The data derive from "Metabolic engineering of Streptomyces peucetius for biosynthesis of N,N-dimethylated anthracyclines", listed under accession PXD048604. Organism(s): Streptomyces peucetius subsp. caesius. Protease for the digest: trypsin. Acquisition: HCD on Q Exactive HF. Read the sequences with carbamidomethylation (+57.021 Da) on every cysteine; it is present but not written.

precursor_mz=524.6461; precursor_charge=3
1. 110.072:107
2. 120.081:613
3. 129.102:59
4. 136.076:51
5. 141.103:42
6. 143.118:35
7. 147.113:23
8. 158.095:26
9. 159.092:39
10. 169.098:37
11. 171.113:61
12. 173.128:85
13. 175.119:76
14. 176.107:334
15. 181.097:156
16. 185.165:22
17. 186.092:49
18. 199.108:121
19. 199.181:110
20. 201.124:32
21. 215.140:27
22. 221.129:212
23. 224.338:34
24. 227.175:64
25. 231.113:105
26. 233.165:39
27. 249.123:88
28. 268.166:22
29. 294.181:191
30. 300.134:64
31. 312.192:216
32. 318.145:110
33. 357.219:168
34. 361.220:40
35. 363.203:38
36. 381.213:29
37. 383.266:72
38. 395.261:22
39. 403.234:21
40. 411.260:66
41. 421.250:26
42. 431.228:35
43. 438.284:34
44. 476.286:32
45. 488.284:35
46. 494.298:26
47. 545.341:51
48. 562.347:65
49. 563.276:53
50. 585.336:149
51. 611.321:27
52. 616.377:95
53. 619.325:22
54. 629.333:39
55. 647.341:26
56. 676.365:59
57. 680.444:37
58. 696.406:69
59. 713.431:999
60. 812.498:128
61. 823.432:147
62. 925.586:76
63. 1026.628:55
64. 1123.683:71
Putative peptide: FTSLPTLVPALREK
Posterior probability: 99%
Chemical formula: C73H122N18O20
Calculated monoisotopic mass: 1570.9083 Da
Precursor error: +5.2 ppm
Backbone bonds with an ion: 9 of 13
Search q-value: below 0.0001
Measured neutral mass: 1570.916 Da
Order taken from the database: F1-T2, S3-L4, L11-E13
Peak annotations: 147.113 (y1), 545.341 (y4), 616.377 (y5), 713.431 (y6), 357.219 (y6 2+), 812.498 (y7), 925.586 (y8), 1026.628 (y9), 1123.683 (y10), 562.347 (y10 2+), 249.123 (b2), 647.341 (b6), 129.102 (y1-H2O), 696.406 (y6-NH3), 231.113 (b2-H2O), 318.145 (b3-H2O), 431.228 (b4-H2O), 629.333 (b6-H2O), 221.129 (a2), 141.103 (int PA-CO), 169.098 (int PA), 171.113 (int PT-CO), 173.128 (int SL-CO), 181.097 (int PT-H2O), 199.108 (int PT), 201.124 (int SL), 215.140 (int TL), 268.166 (int VPA), 294.181 (int LPT-H2O), 312.192 (int LPT), 411.260 (int PTLV), 438.284 (int PALR), 120.081 (imm F)
Looks chimeric with: LLFLSDSVR (2+), giving 175.119 (y1), 227.175 (b2), 361.220 (y3), 563.276 (y5), 676.365 (y6), 823.432 (y7)